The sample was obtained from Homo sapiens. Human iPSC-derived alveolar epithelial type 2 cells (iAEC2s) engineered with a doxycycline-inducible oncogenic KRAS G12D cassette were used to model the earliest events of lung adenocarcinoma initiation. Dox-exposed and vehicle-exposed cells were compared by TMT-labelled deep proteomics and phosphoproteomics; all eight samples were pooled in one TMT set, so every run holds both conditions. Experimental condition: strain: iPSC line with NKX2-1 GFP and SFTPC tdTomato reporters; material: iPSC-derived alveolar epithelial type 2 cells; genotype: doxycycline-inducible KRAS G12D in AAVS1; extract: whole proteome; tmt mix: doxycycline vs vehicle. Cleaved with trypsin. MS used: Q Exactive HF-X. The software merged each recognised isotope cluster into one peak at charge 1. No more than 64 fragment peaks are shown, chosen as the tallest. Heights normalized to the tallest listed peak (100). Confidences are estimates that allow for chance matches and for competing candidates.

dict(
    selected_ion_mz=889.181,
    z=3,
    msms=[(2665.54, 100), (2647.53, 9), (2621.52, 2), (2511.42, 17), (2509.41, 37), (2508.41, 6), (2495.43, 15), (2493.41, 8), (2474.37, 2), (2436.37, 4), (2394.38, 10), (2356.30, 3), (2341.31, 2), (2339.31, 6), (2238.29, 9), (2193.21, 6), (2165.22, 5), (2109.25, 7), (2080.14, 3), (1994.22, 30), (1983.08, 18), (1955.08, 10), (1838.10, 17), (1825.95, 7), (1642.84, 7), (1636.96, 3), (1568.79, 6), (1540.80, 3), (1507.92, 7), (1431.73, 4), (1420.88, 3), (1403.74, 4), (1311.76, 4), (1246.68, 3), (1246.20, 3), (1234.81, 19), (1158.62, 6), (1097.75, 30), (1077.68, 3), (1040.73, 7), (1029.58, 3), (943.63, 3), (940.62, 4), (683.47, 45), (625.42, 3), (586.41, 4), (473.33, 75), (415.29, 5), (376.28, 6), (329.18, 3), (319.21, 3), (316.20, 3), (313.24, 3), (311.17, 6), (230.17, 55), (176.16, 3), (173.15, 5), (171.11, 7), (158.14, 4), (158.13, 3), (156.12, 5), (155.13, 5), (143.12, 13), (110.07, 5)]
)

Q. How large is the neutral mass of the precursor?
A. Mass (neutral) 2664.521 Da, computed as (m/z − 1.00728) × 3.

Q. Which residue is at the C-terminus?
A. It is lysine (K).

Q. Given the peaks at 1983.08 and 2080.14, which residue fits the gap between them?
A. For a gap of 97.06, the match is proline (P), with residue mass 97.05.

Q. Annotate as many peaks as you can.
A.
ion	m/z
immonium H	110.07
a2	143.12
b2	171.11
whole tag	230.17
b4-H2O	311.17
b4	329.18
y1	376.28
internal-GK(tmt)	415.29
y2	473.33
y3	586.41
internal-GK(tmt)PL	625.42
y4	683.47
b8	1029.58
y5	1040.73
y6	1097.75
b9	1158.62
y7	1234.81
a11	1403.74
y8	1420.88
b11	1431.73
y9	1507.92
a12	1540.80
b12	1568.79
y10	1636.96
a14	1955.08
b14	1983.08
y11	1994.22
b15	2080.14
y12	2109.25
a16	2165.22
b16	2193.21
y13	2238.29
y15	2394.38
y16	2495.43
precursor	2665.54

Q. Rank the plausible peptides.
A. GITGVEDK(tmt)ESWHGK(tmt)PLPK(tmt)
Chance of being right: 0.99

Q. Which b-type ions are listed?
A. b2, b4, b8, b9, b11, b12, b14, b15 and b16.

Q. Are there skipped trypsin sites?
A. Yes, 1: after K8.

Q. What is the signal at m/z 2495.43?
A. The ion observed at m/z 2495.43 is y16. It represents the last 16 residues (TGVEDKESWHGKPLPK), charge 1+.

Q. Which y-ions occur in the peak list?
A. y1, y2, y3, y4, y5, y6, y7, y8, y9, y10, y11, y12, y13, y15 and y16.